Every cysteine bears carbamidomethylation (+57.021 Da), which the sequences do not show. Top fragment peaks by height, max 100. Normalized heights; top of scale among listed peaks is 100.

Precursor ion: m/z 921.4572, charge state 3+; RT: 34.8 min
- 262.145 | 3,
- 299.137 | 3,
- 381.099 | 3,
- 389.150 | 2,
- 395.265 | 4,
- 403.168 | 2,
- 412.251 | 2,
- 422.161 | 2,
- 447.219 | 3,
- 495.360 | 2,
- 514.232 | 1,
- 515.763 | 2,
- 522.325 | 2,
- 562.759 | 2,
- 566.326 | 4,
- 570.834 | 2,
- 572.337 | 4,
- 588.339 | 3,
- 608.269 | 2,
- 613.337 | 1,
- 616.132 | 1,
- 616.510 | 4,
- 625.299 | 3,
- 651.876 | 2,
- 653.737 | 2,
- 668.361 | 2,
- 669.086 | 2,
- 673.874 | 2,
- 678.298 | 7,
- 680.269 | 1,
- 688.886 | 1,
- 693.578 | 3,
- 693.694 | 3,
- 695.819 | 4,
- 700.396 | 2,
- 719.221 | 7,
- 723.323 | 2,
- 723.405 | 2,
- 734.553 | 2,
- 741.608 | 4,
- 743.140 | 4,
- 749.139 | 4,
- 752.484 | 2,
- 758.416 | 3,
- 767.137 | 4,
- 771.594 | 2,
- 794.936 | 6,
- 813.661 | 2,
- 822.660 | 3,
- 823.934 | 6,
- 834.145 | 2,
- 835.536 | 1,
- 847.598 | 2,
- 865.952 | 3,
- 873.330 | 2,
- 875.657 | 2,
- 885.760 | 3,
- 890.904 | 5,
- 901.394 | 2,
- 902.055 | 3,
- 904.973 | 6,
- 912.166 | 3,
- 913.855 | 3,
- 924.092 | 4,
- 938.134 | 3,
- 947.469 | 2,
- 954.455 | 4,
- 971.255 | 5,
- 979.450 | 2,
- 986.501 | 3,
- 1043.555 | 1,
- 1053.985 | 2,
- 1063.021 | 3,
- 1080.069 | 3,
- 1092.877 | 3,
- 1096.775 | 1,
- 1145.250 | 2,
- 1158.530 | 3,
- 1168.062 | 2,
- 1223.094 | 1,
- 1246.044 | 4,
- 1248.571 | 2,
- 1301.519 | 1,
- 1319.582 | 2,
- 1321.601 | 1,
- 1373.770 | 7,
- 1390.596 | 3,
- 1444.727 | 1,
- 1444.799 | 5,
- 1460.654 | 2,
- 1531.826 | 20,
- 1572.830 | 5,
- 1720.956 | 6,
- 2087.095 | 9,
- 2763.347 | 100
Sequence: KVKPVVVSMGNYAASGGYYIACNADK - 90%
Modified residues: only the fixed ones
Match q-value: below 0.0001
Protein match: Protease-4 (SAMN05444388_101194, A0A1M5G010)
Residues: 370-395
Annotation: 262.15 (y2), 447.22 (y4), 651.88 (b12 2+), 678.30 (y6), 794.94 (b16 2+), 904.97 (b18 2+), 986.50 (b19 2+), 1373.77 (b13), 1444.80 (b14), 1460.65 (y14), 1531.83 (b15)

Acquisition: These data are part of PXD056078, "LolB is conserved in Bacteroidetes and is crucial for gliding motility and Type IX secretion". Sample from Flavobacterium johnsoniae. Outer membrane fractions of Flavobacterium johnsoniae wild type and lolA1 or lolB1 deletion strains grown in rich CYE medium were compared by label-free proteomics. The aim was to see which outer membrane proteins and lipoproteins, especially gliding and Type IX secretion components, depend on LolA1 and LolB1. The digestion used trypsin. MS used: timsTOF Pro.